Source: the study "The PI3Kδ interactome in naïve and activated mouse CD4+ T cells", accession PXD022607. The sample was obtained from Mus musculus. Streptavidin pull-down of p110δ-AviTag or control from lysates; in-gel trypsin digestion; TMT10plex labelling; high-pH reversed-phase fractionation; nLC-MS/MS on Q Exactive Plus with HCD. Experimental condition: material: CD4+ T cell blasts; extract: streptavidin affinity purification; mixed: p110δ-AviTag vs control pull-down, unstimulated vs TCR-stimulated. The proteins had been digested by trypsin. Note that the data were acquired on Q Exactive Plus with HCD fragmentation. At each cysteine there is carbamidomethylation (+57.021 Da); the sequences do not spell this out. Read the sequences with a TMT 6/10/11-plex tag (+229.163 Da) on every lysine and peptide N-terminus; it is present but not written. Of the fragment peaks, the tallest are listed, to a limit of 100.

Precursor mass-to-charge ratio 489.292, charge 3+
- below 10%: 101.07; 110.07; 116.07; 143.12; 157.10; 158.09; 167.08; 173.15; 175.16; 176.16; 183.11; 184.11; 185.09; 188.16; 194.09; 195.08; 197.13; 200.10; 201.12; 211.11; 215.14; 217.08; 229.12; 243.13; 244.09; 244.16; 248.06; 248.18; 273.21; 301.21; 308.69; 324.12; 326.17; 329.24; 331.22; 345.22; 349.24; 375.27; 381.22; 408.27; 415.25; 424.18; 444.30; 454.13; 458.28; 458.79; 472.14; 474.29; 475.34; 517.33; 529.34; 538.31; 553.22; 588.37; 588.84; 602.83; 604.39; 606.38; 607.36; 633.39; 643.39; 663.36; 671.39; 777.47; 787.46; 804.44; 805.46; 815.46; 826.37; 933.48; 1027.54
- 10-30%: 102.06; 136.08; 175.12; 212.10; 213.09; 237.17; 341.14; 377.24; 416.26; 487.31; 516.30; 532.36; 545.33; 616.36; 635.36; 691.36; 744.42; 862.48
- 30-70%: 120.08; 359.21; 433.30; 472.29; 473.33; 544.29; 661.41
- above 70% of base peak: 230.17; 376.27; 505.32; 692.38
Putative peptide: ELYGIGVEK
Assignment confidence: 0.99
Modified residues: only the fixed ones | Monoisotopic mass: 1464.8594 Da | Explained intensity: 50% | Bonds covered: 8 of 8
Ion assignments:
imm(E) 102.06
imm(Y) 136.08
internal GV 157.10
internal VE-CO 201.12
internal VE-H2O 211.11
internal VE 229.12
cleaved tag 230.17
y2-H2O^2+ 244.16
a1 331.22
b1 359.21
y1 376.27
y6^2+ 416.26
a2 444.30
b2 472.29
y2-H2O 487.31
y2 505.32
y8-H2O^2+ 545.33
y3 604.39
a3 607.36
b3 635.36
y4-H2O 643.39
y4 661.41
b4 692.38
a5 777.47
b5 805.46
b6 862.48